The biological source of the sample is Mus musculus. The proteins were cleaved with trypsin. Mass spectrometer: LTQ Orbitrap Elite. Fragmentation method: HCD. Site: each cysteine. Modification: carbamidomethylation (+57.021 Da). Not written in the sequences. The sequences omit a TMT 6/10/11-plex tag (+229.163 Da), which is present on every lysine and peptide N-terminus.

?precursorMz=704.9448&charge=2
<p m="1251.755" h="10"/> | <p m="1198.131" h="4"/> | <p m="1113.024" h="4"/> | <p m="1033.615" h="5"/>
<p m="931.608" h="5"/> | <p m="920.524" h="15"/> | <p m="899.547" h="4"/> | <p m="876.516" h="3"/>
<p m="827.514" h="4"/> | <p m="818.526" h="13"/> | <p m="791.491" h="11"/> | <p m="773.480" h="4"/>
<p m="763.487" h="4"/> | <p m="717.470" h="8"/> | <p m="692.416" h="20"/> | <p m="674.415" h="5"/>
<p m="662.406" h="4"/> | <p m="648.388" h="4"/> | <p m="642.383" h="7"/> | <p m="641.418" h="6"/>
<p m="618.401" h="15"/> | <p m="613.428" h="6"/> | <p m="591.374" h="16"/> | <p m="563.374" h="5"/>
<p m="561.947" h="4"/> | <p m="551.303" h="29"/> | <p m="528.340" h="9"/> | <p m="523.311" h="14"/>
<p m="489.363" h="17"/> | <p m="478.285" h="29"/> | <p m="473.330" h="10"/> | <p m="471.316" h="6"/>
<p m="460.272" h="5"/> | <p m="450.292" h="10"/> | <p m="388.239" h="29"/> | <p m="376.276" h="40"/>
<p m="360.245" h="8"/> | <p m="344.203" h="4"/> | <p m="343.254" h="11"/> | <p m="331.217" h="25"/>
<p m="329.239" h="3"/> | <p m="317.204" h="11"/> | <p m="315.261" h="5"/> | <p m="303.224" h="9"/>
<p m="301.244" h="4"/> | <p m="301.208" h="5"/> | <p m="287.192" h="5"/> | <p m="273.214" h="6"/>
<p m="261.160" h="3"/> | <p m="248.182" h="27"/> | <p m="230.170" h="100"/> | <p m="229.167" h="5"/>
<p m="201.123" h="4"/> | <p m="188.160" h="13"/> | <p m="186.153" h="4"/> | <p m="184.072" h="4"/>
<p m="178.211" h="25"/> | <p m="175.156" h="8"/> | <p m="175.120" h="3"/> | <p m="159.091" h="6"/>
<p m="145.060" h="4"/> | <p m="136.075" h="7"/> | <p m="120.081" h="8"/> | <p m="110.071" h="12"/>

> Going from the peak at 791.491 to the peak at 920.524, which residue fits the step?
gap=129.033; residue=glutamate (E); residue mass=129.043

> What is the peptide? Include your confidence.
TFITVEIK (99%)

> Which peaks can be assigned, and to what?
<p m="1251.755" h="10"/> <n/a> | <p m="1198.131" h="4"/> <n/a> | <p m="1113.024" h="4"/> <n/a> | <p m="1033.615" h="5"/> <b7>
<p m="931.608" h="5"/> <y6> | <p m="920.524" h="15"/> <b6> | <p m="899.547" h="4"/> <n/a> | <p m="876.516" h="3"/> <n/a>
<p m="827.514" h="4"/> <n/a> | <p m="818.526" h="13"/> <y5> | <p m="791.491" h="11"/> <b5> | <p m="773.480" h="4"/> <b5-18>
<p m="763.487" h="4"/> <a5> | <p m="717.470" h="8"/> <y4> | <p m="692.416" h="20"/> <b4> | <p m="674.415" h="5"/> <b4-18>
<p m="662.406" h="4"/> <n/a> | <p m="648.388" h="4"/> <n/a> | <p m="642.383" h="7"/> <n/a> | <p m="641.418" h="6"/> <n/a>
<p m="618.401" h="15"/> <y3> | <p m="613.428" h="6"/> <n/a> | <p m="591.374" h="16"/> <b3> | <p m="563.374" h="5"/> <a3>
<p m="561.947" h="4"/> <n/a> | <p m="551.303" h="29"/> <n/a> | <p m="528.340" h="9"/> <n/a> | <p m="523.311" h="14"/> <n/a>
<p m="489.363" h="17"/> <y2> | <p m="478.285" h="29"/> <b2> | <p m="473.330" h="10"/> <n/a> | <p m="471.316" h="6"/> <n/a>
<p m="460.272" h="5"/> <b2-18> | <p m="450.292" h="10"/> <a2> | <p m="388.239" h="29"/> <n/a> | <p m="376.276" h="40"/> <y1>
<p m="360.245" h="8"/> <n/a> | <p m="344.203" h="4"/> <n/a> | <p m="343.254" h="11"/> <n/a> | <p m="331.217" h="25"/> <b1>
<p m="329.239" h="3"/> <n/a> | <p m="317.204" h="11"/> <n/a> | <p m="315.261" h="5"/> <n/a> | <p m="303.224" h="9"/> <a1>
<p m="301.244" h="4"/> <n/a> | <p m="301.208" h="5"/> <n/a> | <p m="287.192" h="5"/> <n/a> | <p m="273.214" h="6"/> <n/a>
<p m="261.160" h="3"/> <n/a> | <p m="248.182" h="27"/> <n/a> | <p m="230.170" h="100"/> <cleaved tag> | <p m="229.167" h="5"/> <n/a>
<p m="201.123" h="4"/> <n/a> | <p m="188.160" h="13"/> <n/a> | <p m="186.153" h="4"/> <n/a> | <p m="184.072" h="4"/> <n/a>
<p m="178.211" h="25"/> <n/a> | <p m="175.156" h="8"/> <n/a> | <p m="175.120" h="3"/> <n/a> | <p m="159.091" h="6"/> <n/a>
<p m="145.060" h="4"/> <n/a> | <p m="136.075" h="7"/> <n/a> | <p m="120.081" h="8"/> <imm F> | <p m="110.071" h="12"/> <n/a>

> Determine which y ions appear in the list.
y1, y2, y3, y4, y5 and y6.

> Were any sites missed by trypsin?
Missed cleavages: none.

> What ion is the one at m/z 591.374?
The peak at m/z 591.374 is b3: the first 3 residues (TFI), charge 1+.